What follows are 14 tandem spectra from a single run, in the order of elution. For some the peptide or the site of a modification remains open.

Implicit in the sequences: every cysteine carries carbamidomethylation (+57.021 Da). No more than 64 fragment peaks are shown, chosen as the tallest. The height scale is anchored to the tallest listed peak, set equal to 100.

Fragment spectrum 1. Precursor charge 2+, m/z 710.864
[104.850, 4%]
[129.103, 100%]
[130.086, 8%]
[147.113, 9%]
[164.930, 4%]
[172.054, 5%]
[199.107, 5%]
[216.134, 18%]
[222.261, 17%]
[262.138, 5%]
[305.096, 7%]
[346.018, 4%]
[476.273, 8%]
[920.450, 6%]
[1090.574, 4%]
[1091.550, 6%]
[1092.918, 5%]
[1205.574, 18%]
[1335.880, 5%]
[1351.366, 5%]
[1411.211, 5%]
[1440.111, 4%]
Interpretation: SKDGIDESLTLDK
Estimated confidence: 99%
Intensity explained: 73% | Cleavages seen: 6 of 12
What each peak is: 129.10 (y1-H2O) | 130.09 (y1-NH3) | 147.11 (y1) | 199.11 (b2-NH3) | 216.13 (b2) | 262.14 (y2) | 476.27 (y4) | 920.45 (y8) | 1090.57 (y10) | 1205.57 (y11)

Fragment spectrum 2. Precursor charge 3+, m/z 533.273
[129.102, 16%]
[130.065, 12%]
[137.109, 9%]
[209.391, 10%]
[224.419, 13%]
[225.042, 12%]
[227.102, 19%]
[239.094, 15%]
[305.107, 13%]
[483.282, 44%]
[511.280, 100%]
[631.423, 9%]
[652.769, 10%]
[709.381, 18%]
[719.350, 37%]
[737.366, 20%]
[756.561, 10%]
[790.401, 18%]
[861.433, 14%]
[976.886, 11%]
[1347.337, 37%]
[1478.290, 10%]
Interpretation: RAPWPEAAGESELGK
Estimated confidence: 90%
Intensity explained: 63% | Cleavages seen: 4 of 14
What each peak is: 129.10 (y1-H2O) | 227.10 (int PE) | 483.28 (a4) | 511.28 (b4) | 709.38 (a6) | 719.35 (y7) | 737.37 (b6) | 790.40 (y8) | 861.43 (y9)

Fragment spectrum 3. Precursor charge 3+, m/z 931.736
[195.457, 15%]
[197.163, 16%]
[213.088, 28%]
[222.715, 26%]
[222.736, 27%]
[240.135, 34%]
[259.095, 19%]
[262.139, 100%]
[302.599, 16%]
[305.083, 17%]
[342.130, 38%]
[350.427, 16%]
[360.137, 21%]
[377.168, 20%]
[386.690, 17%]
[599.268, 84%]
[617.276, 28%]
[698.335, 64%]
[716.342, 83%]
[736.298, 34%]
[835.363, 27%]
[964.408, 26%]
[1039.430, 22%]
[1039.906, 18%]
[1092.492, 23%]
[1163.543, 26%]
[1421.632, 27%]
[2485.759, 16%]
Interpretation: ETEKEVPDEDAEEEAKEVTEEDDK
Estimated confidence: 90%
Intensity explained: 73% | Cleavages seen: 11 of 23
What each peak is: 213.09 (b2-H2O) | 262.14 (y2) | 342.13 (b3-H2O) | 360.14 (b3) | 377.17 (y3) | 599.27 (b5-H2O) | 617.28 (b5) | 698.34 (b6-H2O) | 716.34 (b6) | 736.30 (y6) | 835.36 (y7) | 964.41 (y8) | 1039.43 (y18++) | 1092.49 (y9) | 1163.54 (y10) | 1421.63 (y12)

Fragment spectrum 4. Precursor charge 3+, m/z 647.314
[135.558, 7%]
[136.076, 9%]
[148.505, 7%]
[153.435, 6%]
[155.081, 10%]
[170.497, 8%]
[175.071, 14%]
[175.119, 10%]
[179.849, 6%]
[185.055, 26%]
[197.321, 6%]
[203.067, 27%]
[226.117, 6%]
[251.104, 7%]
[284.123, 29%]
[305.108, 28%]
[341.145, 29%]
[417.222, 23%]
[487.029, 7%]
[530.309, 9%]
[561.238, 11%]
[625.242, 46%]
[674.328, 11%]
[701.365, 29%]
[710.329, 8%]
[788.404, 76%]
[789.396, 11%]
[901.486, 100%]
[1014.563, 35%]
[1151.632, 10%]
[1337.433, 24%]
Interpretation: DSVPGADM[Oxidation]HILSGNLAGNR
Estimated confidence: 98%
Intensity explained: 76% | Cleavages seen: 9 of 18
What each peak is: 155.08 (int PG) | 175.07 (a2) | 175.12 (y1) | 185.06 (b2-H2O) | 203.07 (b2) | 226.12 (int PGA) | 284.12 (b3-H2O) | 341.15 (int PGAD) | 417.22 (y4) | 530.31 (y5) | 625.24 (int PGADM[Oxidation]H) | 701.37 (y7) | 788.40 (y8) | 901.49 (y9) | 1014.56 (y10) | 1151.63 (y11)

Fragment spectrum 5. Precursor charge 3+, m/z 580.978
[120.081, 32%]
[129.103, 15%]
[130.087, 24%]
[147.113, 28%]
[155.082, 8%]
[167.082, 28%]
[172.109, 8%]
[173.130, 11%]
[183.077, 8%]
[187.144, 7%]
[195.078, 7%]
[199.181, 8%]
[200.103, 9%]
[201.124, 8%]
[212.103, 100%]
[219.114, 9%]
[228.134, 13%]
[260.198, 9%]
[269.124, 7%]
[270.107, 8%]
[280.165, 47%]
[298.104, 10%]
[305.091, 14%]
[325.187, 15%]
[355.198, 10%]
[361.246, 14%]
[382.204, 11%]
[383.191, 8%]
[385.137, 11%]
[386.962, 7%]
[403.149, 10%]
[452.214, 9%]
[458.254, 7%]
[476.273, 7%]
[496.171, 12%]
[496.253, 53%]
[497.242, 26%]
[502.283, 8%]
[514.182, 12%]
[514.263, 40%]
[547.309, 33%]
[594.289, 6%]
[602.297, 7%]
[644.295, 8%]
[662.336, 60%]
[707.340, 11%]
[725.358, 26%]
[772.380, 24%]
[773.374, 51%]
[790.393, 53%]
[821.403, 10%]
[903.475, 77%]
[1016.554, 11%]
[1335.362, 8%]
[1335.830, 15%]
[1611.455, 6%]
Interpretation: QASLNPNILQDADTIK
Estimated confidence: 99%
Intensity explained: 72% | Cleavages seen: 11 of 15
What each peak is: 129.10 (y1-H2O) | 130.09 (y1-NH3) | 147.11 (y1) | 172.11 (a2) | 173.13 (int SL-CO) | 183.08 (b2-NH3) | 200.10 (b2) | 201.12 (int SL) | 212.10 (int NP) | 228.13 (int LN) | 260.20 (y2) | 269.12 (b3-H2O) | 270.11 (b3-NH3) | 325.19 (int LNP) | 361.25 (y3) | 382.20 (b4-H2O) | 383.19 (b4-NH3) | 403.15 (int DADT) | 476.27 (y4) | 496.25 (b5-H2O) | 497.24 (b5-NH3) | 514.26 (b5) | 547.31 (y5) | 594.29 (b6-NH3) | 662.34 (y6) | 707.34 (b7-H2O) | 725.36 (b7) | 772.38 (y7-H2O) | 773.37 (y7-NH3) | 790.39 (y7) | 903.48 (y8) | 1016.55 (y9)

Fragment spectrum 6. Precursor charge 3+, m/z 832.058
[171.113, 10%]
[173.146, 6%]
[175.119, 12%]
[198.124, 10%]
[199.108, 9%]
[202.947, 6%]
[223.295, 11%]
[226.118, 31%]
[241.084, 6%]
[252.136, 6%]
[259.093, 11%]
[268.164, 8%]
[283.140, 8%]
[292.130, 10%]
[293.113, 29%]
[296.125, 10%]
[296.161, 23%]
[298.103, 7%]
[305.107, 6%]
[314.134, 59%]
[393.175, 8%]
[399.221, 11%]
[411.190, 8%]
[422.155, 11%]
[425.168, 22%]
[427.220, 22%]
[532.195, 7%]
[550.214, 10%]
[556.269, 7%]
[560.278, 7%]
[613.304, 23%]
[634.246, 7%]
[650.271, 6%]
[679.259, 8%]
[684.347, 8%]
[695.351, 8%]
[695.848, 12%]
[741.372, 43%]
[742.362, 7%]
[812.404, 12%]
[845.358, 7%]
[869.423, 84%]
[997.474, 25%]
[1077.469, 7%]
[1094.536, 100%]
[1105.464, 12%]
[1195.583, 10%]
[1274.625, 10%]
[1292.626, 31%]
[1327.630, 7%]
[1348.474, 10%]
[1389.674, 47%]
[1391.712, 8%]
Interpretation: GAYEEEPTDLPPTPQGAGAGYFAR
Estimated confidence: 99%
Intensity explained: 81% | Cleavages seen: 14 of 23
What each peak is: 171.11 (int PT-CO) | 175.12 (y1) | 198.12 (int PQ-CO) | 199.11 (int PT) | 226.12 (int PQ) | 241.08 (int EE-H2O) | 259.09 (int EE) | 283.14 (int PQG) | 292.13 (b3) | 293.11 (int YE) | 296.13 (int PTD-H2O) | 296.16 (int PPT) | 314.13 (int PTD) | 422.16 (int YEE) | 427.22 (int PTDL) | 532.20 (b5-H2O) | 550.21 (b5) | 613.30 (y5) | 679.26 (b6) | 684.35 (y6) | 695.35 (y14++) | 695.85 (y14++ isotope) | 741.37 (y7) | 812.40 (y8) | 869.42 (y9) | 997.47 (y10) | 1077.47 (a10) | 1094.54 (y11) | 1105.46 (b10) | 1195.58 (y12) | 1274.63 (y13-H2O) | 1292.63 (y13) | 1389.67 (y14)

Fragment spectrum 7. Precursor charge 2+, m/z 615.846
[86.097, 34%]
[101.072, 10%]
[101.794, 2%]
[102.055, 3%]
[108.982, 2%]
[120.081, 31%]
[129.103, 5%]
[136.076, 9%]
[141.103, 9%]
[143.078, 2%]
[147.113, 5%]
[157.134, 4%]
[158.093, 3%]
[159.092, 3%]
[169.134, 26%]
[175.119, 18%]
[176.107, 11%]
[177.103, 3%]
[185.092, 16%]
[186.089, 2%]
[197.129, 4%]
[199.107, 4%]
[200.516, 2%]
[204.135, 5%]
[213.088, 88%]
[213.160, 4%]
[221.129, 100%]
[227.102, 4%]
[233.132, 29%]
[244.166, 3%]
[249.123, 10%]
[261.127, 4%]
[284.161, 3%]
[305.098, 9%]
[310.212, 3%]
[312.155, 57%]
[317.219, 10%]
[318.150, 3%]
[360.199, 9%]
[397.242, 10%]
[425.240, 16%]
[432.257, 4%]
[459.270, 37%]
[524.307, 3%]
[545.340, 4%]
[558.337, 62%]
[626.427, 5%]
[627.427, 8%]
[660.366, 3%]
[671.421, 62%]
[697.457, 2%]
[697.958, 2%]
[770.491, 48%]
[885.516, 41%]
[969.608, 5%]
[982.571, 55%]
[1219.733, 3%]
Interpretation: TFPDVLVVNAR
Estimated confidence: 99%
Intensity explained: 76% | Cleavages seen: 8 of 10
What each peak is: 86.10 (immonium L/I) | 120.08 (immonium F) | 158.09 (y1-NH3) | 175.12 (y1) | 185.09 (int PD-CO) | 186.09 (int NA) | 213.09 (int PD) | 213.16 (int VL) | 221.13 (a2) | 249.12 (b2) | 312.16 (int PDV) | 360.20 (y3) | 425.24 (int PDVL) | 459.27 (y4) | 524.31 (int PDVLV) | 558.34 (y5) | 671.42 (y6) | 770.49 (y7) | 885.52 (y8) | 982.57 (y9)

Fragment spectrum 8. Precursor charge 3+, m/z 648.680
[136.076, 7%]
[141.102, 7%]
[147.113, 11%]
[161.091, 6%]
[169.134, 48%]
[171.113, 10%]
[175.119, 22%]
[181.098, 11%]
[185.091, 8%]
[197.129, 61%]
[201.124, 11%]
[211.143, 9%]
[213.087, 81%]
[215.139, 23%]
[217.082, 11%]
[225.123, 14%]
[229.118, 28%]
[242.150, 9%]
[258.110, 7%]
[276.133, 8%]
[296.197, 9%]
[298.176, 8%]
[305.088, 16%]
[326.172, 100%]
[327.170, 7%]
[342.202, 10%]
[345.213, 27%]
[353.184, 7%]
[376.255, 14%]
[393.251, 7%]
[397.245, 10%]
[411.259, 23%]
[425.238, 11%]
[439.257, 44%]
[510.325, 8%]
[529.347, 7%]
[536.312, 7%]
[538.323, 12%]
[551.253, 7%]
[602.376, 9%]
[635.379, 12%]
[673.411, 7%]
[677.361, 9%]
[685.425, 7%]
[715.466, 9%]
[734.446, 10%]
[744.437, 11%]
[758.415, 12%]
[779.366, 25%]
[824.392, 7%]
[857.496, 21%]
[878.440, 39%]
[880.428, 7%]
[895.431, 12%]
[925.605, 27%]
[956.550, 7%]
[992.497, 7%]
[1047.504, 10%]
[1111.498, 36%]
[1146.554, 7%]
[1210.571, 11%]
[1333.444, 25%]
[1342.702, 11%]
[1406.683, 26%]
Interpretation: VPDLIPVVSEAM[Oxidation]WDTKK
Estimated confidence: 99%
Intensity explained: 45% | Cleavages seen: 11 of 16
What each peak is: 147.11 (y1) | 169.13 (a2) | 197.13 (b2) | 296.20 (int PVV) | 326.17 (int PDL) | 342.20 (int DLI) | 376.26 (y3) | 397.25 (a4) | 425.24 (b4) | 439.26 (int PDLI) | 510.33 (a5) | 536.31 (int PDLIP) | 538.32 (b5) | 635.38 (b6) | 677.36 (y5) | 734.45 (b7) | 824.39 (y6) | 895.43 (y7) | 1047.50 (y9-CH4SO) | 1111.50 (y9) | 1210.57 (y10) | 1342.70 (y12-CH4SO) | 1406.68 (y12)

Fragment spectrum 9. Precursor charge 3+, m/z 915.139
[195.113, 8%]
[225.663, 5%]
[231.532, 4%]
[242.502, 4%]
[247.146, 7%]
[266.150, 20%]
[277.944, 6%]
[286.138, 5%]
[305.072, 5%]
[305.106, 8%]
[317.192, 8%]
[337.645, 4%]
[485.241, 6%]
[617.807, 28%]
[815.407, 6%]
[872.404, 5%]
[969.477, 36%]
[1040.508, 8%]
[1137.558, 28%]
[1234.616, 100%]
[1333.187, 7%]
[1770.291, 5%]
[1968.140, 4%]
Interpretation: GLDLNSAGPSIGTAGVVPPAPGPQASDAAR
Estimated confidence: 60%
Other candidates: anything else, probability 40%
What each peak is: 195.11 (int PP) | 266.15 (int PPA) | 286.14 (b3) | 317.19 (y3) | 485.24 (y10++) | 617.81 (y13++) | 815.41 (y8) | 969.48 (y10) | 1040.51 (y11) | 1137.56 (y12) | 1234.62 (y13)

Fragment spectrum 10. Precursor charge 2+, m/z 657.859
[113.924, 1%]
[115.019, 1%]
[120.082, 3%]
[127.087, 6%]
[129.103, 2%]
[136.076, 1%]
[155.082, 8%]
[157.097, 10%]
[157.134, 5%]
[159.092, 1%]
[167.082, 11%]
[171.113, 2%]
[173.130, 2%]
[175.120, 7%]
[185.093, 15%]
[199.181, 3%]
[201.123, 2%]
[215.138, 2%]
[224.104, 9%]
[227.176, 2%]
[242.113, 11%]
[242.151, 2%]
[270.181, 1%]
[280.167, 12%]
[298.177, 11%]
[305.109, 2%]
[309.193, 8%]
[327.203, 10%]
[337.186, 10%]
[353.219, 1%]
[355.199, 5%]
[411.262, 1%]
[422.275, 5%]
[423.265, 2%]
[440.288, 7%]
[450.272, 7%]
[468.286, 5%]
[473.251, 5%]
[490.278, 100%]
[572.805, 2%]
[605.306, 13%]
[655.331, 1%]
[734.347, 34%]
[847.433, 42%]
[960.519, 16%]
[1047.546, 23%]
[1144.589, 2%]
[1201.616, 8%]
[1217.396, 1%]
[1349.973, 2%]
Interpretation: IGPSLLEDPFAR
Estimated confidence: 99%
Intensity explained: 91% | Cleavages seen: 9 of 11
What each peak is: 120.08 (immonium F) | 127.09 (int GP-CO) | 155.08 (int GP) | 157.10 (int PS-CO) | 167.08 (int PS-H2O) | 171.11 (b2) | 173.13 (int SL-CO) | 175.12 (y1) | 185.09 (int PS) | 199.18 (int LL-CO) | 201.12 (int SL) | 224.10 (int GPS-H2O) | 227.18 (int LL) | 242.11 (int GPS) | 280.17 (int PSL-H2O) | 298.18 (int PSL) | 327.20 (a4) | 337.19 (b4-H2O) | 355.20 (b4) | 411.26 (int PSLL) | 440.29 (a5) | 450.27 (b5-H2O) | 468.29 (b5) | 473.25 (y4-NH3) | 490.28 (y4) | 572.81 (y10++) | 605.31 (y5) | 655.33 (int PSLLED) | 734.35 (y6) | 847.43 (y7) | 960.52 (y8) | 1047.55 (y9) | 1201.62 (y11)

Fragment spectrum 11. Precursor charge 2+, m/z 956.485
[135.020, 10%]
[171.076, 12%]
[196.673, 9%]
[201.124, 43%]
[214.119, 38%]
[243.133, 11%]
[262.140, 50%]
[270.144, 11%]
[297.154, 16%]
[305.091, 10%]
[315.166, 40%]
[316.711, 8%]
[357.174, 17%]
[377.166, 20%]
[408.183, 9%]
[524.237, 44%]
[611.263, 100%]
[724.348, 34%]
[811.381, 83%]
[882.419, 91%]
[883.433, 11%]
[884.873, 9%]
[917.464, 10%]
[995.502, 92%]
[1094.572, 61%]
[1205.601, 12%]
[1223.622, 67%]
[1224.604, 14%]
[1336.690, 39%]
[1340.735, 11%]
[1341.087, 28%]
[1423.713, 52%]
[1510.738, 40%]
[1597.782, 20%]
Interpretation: GGVTSSSLEVLASLSFDDK
Estimated confidence: 99%
Intensity explained: 86% | Cleavages seen: 15 of 18
What each peak is: 201.12 (int VT) | 214.12 (b3) | 243.13 (int LE) | 262.14 (y2) | 297.15 (b4-H2O) | 315.17 (b4) | 377.17 (y3) | 524.24 (y4) | 611.26 (y5) | 724.35 (y6) | 811.38 (y7) | 882.42 (y8) | 917.46 (b10) | 995.50 (y9) | 1094.57 (y10) | 1205.60 (y11-H2O) | 1223.62 (y11) | 1336.69 (y12) | 1423.71 (y13) | 1510.74 (y14) | 1597.78 (y15)

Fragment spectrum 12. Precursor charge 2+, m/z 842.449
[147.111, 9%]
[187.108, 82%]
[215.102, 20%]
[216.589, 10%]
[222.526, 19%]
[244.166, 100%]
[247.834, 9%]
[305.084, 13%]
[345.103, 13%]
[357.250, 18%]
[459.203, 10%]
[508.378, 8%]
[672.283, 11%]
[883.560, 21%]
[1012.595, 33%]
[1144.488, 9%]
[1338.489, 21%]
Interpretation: DVDDNLETIQALLPK
Estimated confidence: 90%
Intensity explained: 76% | Cleavages seen: 6 of 14
What each peak is: 147.11 (y1) | 187.11 (a2) | 215.10 (b2) | 244.17 (y2) | 345.10 (int DDN) | 357.25 (y3) | 672.28 (b6) | 883.56 (y8) | 1012.60 (y9)

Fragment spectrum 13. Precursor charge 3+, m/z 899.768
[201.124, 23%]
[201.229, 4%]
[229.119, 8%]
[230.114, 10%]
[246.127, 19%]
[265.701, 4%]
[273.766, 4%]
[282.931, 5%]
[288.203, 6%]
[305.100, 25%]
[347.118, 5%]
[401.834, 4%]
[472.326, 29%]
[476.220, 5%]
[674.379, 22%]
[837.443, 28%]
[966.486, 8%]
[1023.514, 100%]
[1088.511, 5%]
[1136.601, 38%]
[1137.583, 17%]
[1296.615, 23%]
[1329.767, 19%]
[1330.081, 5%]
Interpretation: DITQESLTQAGAWCIGEYSDALLR
Estimated confidence: 90%
Intensity explained: 72% | Cleavages seen: 9 of 23
What each peak is: 201.12 (a2) | 229.12 (b2) | 230.11 (int TQ) | 288.20 (y2) | 347.12 (int WC) | 472.33 (y4) | 674.38 (y6) | 837.44 (y7) | 966.49 (y8) | 1023.51 (y9) | 1136.60 (y10) | 1296.62 (y11)

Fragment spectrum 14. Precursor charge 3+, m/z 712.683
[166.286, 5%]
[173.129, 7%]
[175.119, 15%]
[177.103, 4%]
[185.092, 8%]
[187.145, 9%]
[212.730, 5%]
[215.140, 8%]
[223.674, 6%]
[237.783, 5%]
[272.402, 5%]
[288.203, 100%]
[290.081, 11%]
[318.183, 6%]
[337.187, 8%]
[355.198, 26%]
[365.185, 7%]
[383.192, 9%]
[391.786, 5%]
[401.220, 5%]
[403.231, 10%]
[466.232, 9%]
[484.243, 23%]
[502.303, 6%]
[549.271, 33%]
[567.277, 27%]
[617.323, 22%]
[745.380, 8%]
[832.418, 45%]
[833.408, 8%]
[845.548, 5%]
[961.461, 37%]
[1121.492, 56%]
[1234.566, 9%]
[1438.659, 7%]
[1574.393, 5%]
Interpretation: [Gln->pyro-Glu]-QASLTTIGFICESQDVDLR
Estimated confidence: 99%
Intensity explained: 80% | Cleavages seen: 13 of 18
What each peak is: 175.12 (y1) | 187.15 (int LT-CO) | 215.14 (int LT) | 288.20 (y2) | 290.08 (int CE) | 318.18 (int IGF) | 355.20 (a4) | 365.19 (b4-H2O) | 383.19 (b4) | 403.23 (y3) | 466.23 (b5-H2O) | 484.24 (b5) | 502.30 (y4) | 567.28 (b6-H2O) | 617.32 (y5) | 745.38 (y6) | 832.42 (y7) | 961.46 (y8) | 1121.49 (y9) | 1234.57 (y10) | 1438.66 (y12)

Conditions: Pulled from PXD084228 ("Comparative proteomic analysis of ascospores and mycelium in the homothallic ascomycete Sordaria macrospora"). Sample origin: Sordaria macrospora. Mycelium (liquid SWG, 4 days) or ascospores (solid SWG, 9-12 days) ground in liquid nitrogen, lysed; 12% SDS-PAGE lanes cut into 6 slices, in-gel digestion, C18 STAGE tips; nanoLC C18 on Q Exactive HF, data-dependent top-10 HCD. Experimental condition: genotype: wild type; medium: SWG medium. The peptides result from digestion with trypsin. Spectra were recorded on Q Exactive HF using HCD fragmentation.